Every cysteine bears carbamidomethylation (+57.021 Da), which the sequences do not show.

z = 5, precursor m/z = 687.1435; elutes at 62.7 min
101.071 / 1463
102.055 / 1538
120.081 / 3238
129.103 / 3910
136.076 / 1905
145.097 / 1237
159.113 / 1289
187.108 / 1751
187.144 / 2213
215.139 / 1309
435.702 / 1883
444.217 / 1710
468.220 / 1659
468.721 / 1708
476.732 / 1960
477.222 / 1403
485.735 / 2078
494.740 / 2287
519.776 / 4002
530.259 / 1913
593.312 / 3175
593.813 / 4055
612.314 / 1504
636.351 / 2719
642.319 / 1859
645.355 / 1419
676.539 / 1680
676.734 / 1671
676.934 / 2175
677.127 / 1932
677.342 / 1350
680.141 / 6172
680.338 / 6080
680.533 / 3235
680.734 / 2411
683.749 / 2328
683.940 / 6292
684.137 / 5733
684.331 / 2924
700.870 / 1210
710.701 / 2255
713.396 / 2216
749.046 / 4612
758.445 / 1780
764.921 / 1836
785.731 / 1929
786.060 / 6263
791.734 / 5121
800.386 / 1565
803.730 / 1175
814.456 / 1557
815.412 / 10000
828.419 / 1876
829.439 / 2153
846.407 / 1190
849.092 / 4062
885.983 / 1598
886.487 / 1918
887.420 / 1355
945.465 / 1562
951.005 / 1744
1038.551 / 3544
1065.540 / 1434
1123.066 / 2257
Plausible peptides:
1. KKQGEDNSTAQDTEELEKEIREDLPVNTSK	good
Modified residues: none
Theoretical neutral mass: 3430.6700 Da
Mass error: +3.2 ppm
Matched intensity: 39%
Cleavages seen: 14 of 29
Order not shown by the fragments: Q3-N7, T13-E15, I20-D23, P25-K30
Explained peaks:
101.071 / 1463 immonium Q
102.055 / 1538 immonium E
120.081 / 3238 unknown
129.103 / 3910 b_2^2
136.076 / 1905 unknown
145.097 / 1237 unknown
159.113 / 1289 unknown
187.108 / 1751 unknown
187.144 / 2213 unknown
215.139 / 1309 unknown
435.702 / 1883 b_8-NH3^2
444.217 / 1710 b_8^2
468.220 / 1659 unknown
468.721 / 1708 unknown
476.732 / 1960 unknown
477.222 / 1403 unknown
485.735 / 2078 b_9-H2O^2
494.740 / 2287 b_9^2
519.776 / 4002 unknown
530.259 / 1913 b_10^2
593.312 / 3175 unknown
593.813 / 4055 unknown
612.314 / 1504 unknown
636.351 / 2719 y_11^2
642.319 / 1859 unknown
645.355 / 1419 y_6
676.539 / 1680 unknown
676.734 / 1671 unknown
676.934 / 2175 unknown
677.127 / 1932 unknown
677.342 / 1350 unknown
680.141 / 6172 unknown
680.338 / 6080 unknown
680.533 / 3235 unknown
680.734 / 2411 unknown
683.749 / 2328 unknown
683.940 / 6292 unknown
684.137 / 5733 unknown
684.331 / 2924 unknown
700.870 / 1210 y_12^2
710.701 / 2255 y_18^3
713.396 / 2216 unknown
749.046 / 4612 y_19^3
758.445 / 1780 y_7
764.921 / 1836 y_13^2
785.731 / 1929 unknown
786.060 / 6263 unknown
791.734 / 5121 y_20^3
800.386 / 1565 b_7
803.730 / 1175 unknown
814.456 / 1557 unknown
815.412 / 10000 y_21^3
828.419 / 1876 unknown
829.439 / 2153 y_14^2
846.407 / 1190 unknown
849.092 / 4062 y_22^3
885.983 / 1598 y_15^2
886.487 / 1918 y_15^2 M+1
887.420 / 1355 b_8
945.465 / 1562 unknown
951.005 / 1744 unknown
1038.551 / 3544 unknown
1065.540 / 1434 y_18^2
1123.066 / 2257 y_19^2

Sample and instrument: Material from Homo sapiens was analysed. Sample details: extract: whole proteome; method: triplex SILAC (light/medium/heavy), basic reversed-phase fractionation, Q Exactive; silac mix: light DMSO, medium lenalidomide 1 uM, heavy lenalidomide 10 uM; fraction: 10. Digestion enzyme: trypsin. The peptide ions were fragmented by HCD.